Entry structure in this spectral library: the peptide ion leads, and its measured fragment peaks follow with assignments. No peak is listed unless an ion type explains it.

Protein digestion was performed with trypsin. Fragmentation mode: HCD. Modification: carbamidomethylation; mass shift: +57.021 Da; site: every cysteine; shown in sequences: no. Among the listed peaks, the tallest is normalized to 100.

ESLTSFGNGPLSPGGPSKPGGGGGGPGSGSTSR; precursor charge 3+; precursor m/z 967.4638
155.08 6 internal-GP
175.12 4 y1
185.09 5 internal-SP
189.09 7 a2
198.12 3 internal-SK-H2O
199.07 11 b2-H2O
212.10 5 internal-PGG
215.14 4 internal-LT
216.13 6 internal-SK
217.08 11 b2
224.10 3 internal-SPG-H2O
242.11 6 internal-SPG
298.18 3 internal-PLS
299.13 6 internal-SPGG
302.17 4 a3
312.15 10 b3-H2O
313.19 14 internal-PSK
330.17 4 b3
370.21 4 internal-GPSK
396.19 7 internal-PGGPS
413.20 11 b4-H2O
431.21 5 b4
500.23 6 b5-H2O
507.25 4 y5
524.28 29 internal-PGGPSK
594.27 19 y15 2+
647.30 6 b6-H2O
658.32 6 y16 2+
665.31 4 b6
704.32 3 b7-H2O
748.36 7 y8
750.36 9 y18 2+
778.87 6 y19 2+
805.38 4 y9
807.38 7 y20 2+
846.90 3 y21-H2O 2+
847.40 5 y21-NH3 2+
855.91 100 y21 2+
857.74 4 y30 3+
862.40 4 y10
875.39 5 b9-H2O
890.43 3 y22-H2O 2+
895.44 3 y31 3+
899.43 33 y22 2+
961.46 9 p-H2O 3+
961.79 20 p-NH3 3+
976.44 3 y12
1004.49 20 y24 2+
1033.00 29 y25 2+
1090.03 11 y26 2+
1103.54 4 b11
1109.52 3 y27-H2O 2+
1118.54 38 y27 2+
1169.53 7 y15-H2O
1170.52 7 y15-NH3
1172.55 6 b12-H2O
1187.54 97 y15
1190.56 10 b12
1192.07 11 y28 2+
1192.57 22 y28 2+ M+1
1235.58 27 y29 2+
1286.11 9 y30 2+
1499.72 4 y18
1710.82 18 y21
1797.85 4 y22
Estimated confidence: 99%